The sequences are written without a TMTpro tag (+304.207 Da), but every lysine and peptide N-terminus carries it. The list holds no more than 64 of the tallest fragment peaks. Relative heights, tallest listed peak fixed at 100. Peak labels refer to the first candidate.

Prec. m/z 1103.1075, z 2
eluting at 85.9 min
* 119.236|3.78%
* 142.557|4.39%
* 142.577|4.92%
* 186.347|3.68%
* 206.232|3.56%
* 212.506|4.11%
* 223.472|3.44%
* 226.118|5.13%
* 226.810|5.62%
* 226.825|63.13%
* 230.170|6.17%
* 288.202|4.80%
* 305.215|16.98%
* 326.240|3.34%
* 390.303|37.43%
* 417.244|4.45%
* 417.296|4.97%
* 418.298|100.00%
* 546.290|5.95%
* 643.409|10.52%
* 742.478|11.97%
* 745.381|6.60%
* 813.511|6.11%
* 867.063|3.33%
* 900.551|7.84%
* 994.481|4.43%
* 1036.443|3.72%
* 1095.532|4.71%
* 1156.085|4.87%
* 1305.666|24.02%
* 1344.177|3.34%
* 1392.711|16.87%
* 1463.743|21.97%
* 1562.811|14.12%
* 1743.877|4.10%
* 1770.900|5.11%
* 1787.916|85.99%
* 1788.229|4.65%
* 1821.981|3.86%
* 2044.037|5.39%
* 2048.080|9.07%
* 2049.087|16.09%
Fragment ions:
226.12: internal PQ
288.20: y2
305.22: cleaved tag
390.30: a1
417.24: y3
418.30: b1
546.29: y4
643.41: b3
742.48: b4
813.51: b5
900.55: b6
994.48: y8
1095.53: y9
1305.67: y11
1392.71: y12
1463.74: y13
1562.81: y14
1770.90: y16-NH3
1787.92: y16
Likeliest peptide: LPQVASPLTFATEEEIR
P(correct): 99%
Next best: none found
Share of listed intensity explained: 69%; Bonds covered: 10 of 16; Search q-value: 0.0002; Observed mass: 2204.200 Da; Stretches of unproven order: P2-Q3, P7-L8, F10-E13, I16-R17

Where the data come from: Protein cleavage by trypsin. Instrument used: Orbitrap Fusion Lumos.